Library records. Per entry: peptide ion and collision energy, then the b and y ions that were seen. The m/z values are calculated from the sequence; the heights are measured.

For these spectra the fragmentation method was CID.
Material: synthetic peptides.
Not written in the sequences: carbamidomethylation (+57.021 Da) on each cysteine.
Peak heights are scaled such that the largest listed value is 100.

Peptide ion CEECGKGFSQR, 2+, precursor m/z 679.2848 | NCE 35
290.081	17	b2
303.178	2	y2
390.210	22	y3
390.212	22	y7++
411.149	1	b7++
419.123	21	b3
470.227	10	y8++
528.200	1	b9++
534.748	22	y9++
537.278	12	y4
579.154	17	b4
592.229	10	b10++
594.299	100	y5
599.269	7	y10++
636.175	11	b5
722.394	17	y6
764.270	11	b6
779.416	38	y7
821.292	3	b7
939.447	39	y8
968.360	13	b8
1055.392	1	b9
1068.489	31	y9
1183.451	6	b10
1197.532	1	y10

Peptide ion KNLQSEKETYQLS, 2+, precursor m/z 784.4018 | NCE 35
219.134	1	y2
243.145	1	b2
347.193	3	y3
356.229	4	b3
414.732	1	b7++
479.254	1	b8++
484.288	7	b4
499.245	1	y8++
510.256	2	y4
542.761	1	y9++
571.320	4	b5
606.791	1	y10++
611.304	8	y5
611.309	8	b10++
663.333	1	y11++
675.338	36	b11++
700.362	22	b6
720.354	3	y12++
731.880	100	b12++
740.346	6	y6
828.457	11	b7
868.441	10	y7
957.500	10	b8
997.484	4	y8
1058.548	13	b9
1084.516	14	y9
1212.574	3	y10
1221.611	23	b10
1325.658	6	y11
1349.670	3	b11
1439.701	9	y12
1462.754	1	b12

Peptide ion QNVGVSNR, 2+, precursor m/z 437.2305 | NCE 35
175.119	6	y1
238.135	1	y4++
243.109	8	b2
289.162	5	y2
316.180	8	y6++
342.177	13	b3
373.201	8	y7++
376.194	100	y3
399.199	7	b4
475.262	8	y4
498.267	6	b5
532.284	34	y5
585.299	2	b6
631.352	15	y6
699.342	2	b7
745.395	4	y7

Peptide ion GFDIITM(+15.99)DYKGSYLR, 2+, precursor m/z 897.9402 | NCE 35
288.203	4	y2
320.124	27	b3
433.208	26	b4
451.266	8	y3
501.256	8	y8++
538.298	15	y4
546.292	16	b5
574.774	4	y9++
595.320	94	y5
625.298	33	y10++
629.295	3	b11++
647.340	11	b6
672.811	2	b12++
681.840	21	y11++
723.415	35	y6
738.382	72	y12++
754.342	3	b13++
794.375	6	b7
795.895	20	y13++
810.884	2	b14++
869.429	5	y14++
886.478	46	y7
909.402	7	b8
1001.505	45	y8
1072.466	14	b9
1148.541	25	y9
1200.561	6	b10
1249.588	100	y10
1257.582	4	b11
1344.614	7	b12
1362.672	33	y11
1475.756	1	y12
1507.677	2	b13
1590.783	1	y13
1620.761	6	b14

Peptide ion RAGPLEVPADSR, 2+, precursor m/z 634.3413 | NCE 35
228.146	1	b2
262.151	53	y2
285.167	1	b3
362.211	1	b7++
377.178	1	y3
382.220	1	b4
387.193	1	y7++
443.735	1	y8++
446.256	1	b9++
448.215	1	y4
492.261	1	y9++
495.304	1	b5
503.769	1	b10++
520.772	1	y10++
545.268	2	y5
547.285	1	b11++
556.291	1	y11++
624.346	7	b6
644.336	3	y6
723.415	6	b7
773.379	1	y7
820.468	1	b8
886.463	1	y8
891.505	1	b9
983.516	1	y9
1006.532	100	b10
1040.537	1	y10
1093.564	1	b11
1111.574	2	y11

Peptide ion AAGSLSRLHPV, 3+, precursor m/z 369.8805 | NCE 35
118.086	1	y1
143.081	7	b2
200.103	1	b3
215.139	2	y2
233.145	1	y4++
287.135	1	b4
311.195	1	y5++
352.198	2	y3
354.711	2	y6++
400.219	1	b5
411.253	1	y7++
447.251	1	b9++
454.769	2	y8++
465.282	1	y4
483.280	100	y9++
487.251	1	b6
495.778	1	b10++
518.799	13	y10++
621.383	1	y5
643.352	1	b7
708.415	1	y6
756.436	1	b8
821.499	1	y7
893.495	1	b9
908.531	1	y8

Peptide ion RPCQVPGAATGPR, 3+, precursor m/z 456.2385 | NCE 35
165.100	1	y3++
175.119	1	y1
207.600	1	b3++
215.624	1	y4++
251.143	1	y5++
254.161	7	b2
271.629	9	b4++
286.661	1	y6++
315.172	1	y7++
321.163	50	b5++
329.193	16	y3
363.698	100	y8++
369.689	9	b6++
398.200	4	b7++
413.233	3	y9++
414.192	1	b3
430.241	15	y4
433.719	29	b8++
469.237	22	b9++
477.262	1	y10++
501.278	10	y5
519.761	33	b10++
542.250	20	b4
548.272	3	b11++
557.277	3	y11++
572.315	2	y6
596.798	1	b12++
605.803	1	y12++
629.337	6	y7
641.319	55	b5
726.389	44	y8
738.372	1	b6
795.393	1	b7
825.458	1	y9
866.430	1	b8
937.467	1	b9

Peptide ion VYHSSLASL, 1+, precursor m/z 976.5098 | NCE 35
290.171	1	y3
400.198	9	b3
487.230	7	b4
574.262	6	b5
577.319	2	y6
687.346	47	b6
714.378	21	y7
758.383	100	b7
845.415	53	b8
877.441	3	y8

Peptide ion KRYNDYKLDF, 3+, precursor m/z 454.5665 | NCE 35
143.105	1	b2++
166.086	53	y1
224.637	2	b3++
281.113	24	y2
285.203	3	b2
339.172	31	b5++
343.181	6	y5++
394.197	100	y3
420.704	4	b6++
448.267	1	b3
484.751	18	b7++
522.292	36	y4
539.248	9	y8++
541.293	26	b8++
562.310	3	b4
598.807	82	b9++
617.299	30	y9++
677.337	8	b5
685.356	45	y5
800.383	10	y6
840.400	8	b6
914.425	1	y7
968.495	1	b7
1077.489	1	y8
1081.579	1	b8

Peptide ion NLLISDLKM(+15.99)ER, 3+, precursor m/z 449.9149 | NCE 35
175.119	1	y1
228.134	14	b2
304.162	1	y2
341.218	10	b3
346.692	17	y5++
404.205	1	y6++
451.197	1	y3
454.302	1	b4
504.263	33	y8++
522.792	1	b9++
541.334	1	b5
560.805	100	y9++
579.292	1	y4
587.313	1	b10++
617.347	4	y10++
656.361	2	b6
692.376	1	y5
769.445	1	b7
807.403	1	y6
894.435	1	y7
897.540	1	b8
1044.576	1	b9

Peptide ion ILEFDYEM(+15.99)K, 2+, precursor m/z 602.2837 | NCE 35
227.175	27	b2
294.148	3	y2
351.144	1	y5++
356.218	12	b3
423.191	4	y3
424.678	1	y6++
489.200	4	y7++
503.286	5	b4
545.742	4	y8++
586.254	9	y4
618.313	4	b5
701.281	15	y5
781.377	3	b6
848.349	48	y6
910.419	3	b7
977.392	100	y7
1057.455	4	b8
1090.476	6	y8

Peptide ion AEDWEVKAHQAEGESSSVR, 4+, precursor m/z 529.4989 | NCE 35
175.119	8	y1
181.113	2	y3++
201.087	21	b2
224.629	8	y4++
268.145	24	y5++
274.187	12	y2
316.114	7	b3
356.170	5	b9+++
361.177	50	y7++
361.219	50	y3
396.186	4	y11+++
398.856	3	b10+++
422.535	14	b11+++
448.251	65	y4
461.217	6	y9++
462.564	9	y13+++
465.549	18	b12+++
484.557	25	b13+++
495.587	12	y14+++
502.193	13	b4
535.283	32	y5
538.601	2	y15+++
556.581	24	b15+++
585.592	6	b16+++
597.781	5	b10++
600.627	9	y16+++
614.603	9	b17+++
629.295	12	y12++
631.236	9	b5
633.299	91	b11++
664.326	5	y6
681.984	20	y18+++
693.342	49	y13++
697.820	36	b12++
721.348	9	y7
726.331	29	b13++
730.304	9	b6
742.876	1	y14++
790.852	100	b14++
807.398	1	y15++
834.368	20	b15++
850.390	3	y8
858.399	1	b7
877.884	4	b16++
900.437	1	y16++
921.400	1	b17++
921.427	1	y9
970.935	1	b18++
1066.495	1	b9
1194.554	1	b10